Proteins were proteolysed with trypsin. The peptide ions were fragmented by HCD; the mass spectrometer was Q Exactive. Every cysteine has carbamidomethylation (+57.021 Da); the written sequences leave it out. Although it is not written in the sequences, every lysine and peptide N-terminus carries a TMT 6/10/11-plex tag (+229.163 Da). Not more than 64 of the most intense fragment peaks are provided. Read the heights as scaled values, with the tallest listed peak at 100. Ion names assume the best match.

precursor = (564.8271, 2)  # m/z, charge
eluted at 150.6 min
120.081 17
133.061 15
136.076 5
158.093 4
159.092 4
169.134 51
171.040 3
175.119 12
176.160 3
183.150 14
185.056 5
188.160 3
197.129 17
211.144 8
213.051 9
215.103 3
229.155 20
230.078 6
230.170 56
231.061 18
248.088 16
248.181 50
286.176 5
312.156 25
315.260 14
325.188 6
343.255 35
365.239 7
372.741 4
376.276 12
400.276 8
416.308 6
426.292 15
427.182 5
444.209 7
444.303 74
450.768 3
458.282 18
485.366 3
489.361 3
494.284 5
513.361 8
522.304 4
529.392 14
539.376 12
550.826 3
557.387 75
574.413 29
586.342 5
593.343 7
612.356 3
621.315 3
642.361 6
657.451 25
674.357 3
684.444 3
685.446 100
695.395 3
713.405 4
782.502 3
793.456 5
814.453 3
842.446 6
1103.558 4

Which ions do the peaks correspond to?
y1 +N 133.061, y2 +D 248.088, y4 +PV 444.209, b1 +L 343.255, b2 +T 444.303, b3 +L 557.387, b4 +Q 685.446, b5 +P 782.502, y2-18 230.078, y2-17 231.061, y4-17 427.182, b2-18 426.292, b3-18 539.376, a1 315.260, a2 416.308, a3 529.392, a4 657.451, int. PV-28 169.134, int. PV 197.129, int. VD 215.103, int. PVD 312.156, int. QPV 325.188, intact tag 230.170

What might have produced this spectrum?
LTLQPVDN
Confidence: 0.99

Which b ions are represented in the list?
b1, b2, b3, b4 and b5.

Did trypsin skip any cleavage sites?
No, none.

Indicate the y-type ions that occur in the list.
y1, y2 and y4.

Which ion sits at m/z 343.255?
The ion b1 accounts for m/z 343.255: the first residue (L), charge 1+.